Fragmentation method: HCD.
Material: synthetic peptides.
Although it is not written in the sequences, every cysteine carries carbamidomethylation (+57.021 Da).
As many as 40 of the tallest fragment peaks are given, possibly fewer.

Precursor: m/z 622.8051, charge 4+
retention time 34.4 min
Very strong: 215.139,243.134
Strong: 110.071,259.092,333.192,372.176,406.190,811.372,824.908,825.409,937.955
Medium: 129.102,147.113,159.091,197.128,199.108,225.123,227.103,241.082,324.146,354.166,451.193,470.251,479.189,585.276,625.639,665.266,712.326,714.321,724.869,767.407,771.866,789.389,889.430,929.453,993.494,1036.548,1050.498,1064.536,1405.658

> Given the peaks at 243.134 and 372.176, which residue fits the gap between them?
Gap of 129.042 observed, consistent with residue mass 129.043 for glutamate (E).

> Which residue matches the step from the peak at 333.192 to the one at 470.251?
Gap of 137.059 observed, consistent with residue mass 137.059 for histidine (H).

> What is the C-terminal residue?
The residue is lysine (K).

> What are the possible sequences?
IEELEPEAEERLPAAPEDHWK
Conf.: secure, 99%
Runners-up: n/a

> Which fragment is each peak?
{"110.071": "immonium H", "129.102": "y1-18", "147.113": "y1", "159.091": "immonium W", "199.108": "int. EP-28", "215.139": "a2", "225.123": "b2-18", "227.103": "int. EP", "241.082": "int. EE-18", "243.134": "b2", "259.092": "int. EE", "324.146": "int. HW", "333.192": "y2", "354.166": "b3-18", "372.176": "b3", "406.190": "y6^2", "470.251": "y3", "479.189": "int. PEDH", "585.276": "y4", "625.639": "y16^3", "665.266": "int. PEDHW", "712.326": "int. PEAEER", "714.321": "y5", "724.869": "y12^2", "789.389": "y13^2", "811.372": "y6", "824.908": "y14^2", "825.409": "y14^2 13C", "889.430": "y15^2", "937.955": "y16^2", "1050.498": "y9"}